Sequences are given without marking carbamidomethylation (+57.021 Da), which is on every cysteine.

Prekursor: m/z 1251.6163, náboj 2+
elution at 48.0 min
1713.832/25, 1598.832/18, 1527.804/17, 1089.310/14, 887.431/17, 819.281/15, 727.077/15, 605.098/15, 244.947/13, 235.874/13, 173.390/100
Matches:
- AGDVFAEVDAGAQLATVWIDNPSR, probability 60%
Observed mass: 2501.218 Da
Annotated peaks:
887.431: y7
1527.804: y14
1598.832: y15
1713.832: y16

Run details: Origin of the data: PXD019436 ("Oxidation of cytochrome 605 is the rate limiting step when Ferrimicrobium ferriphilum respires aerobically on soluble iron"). Species of origin: Ferrimicrobium acidiphilum DSM 19497. Conditions of this sample: run type: fraction series; strain: DSM 19497; material: cells; fraction: basic reverse phase fraction 11. Cleavage enzyme: trypsin. The instrument was Orbitrap Fusion, and the fragmentation method was HCD.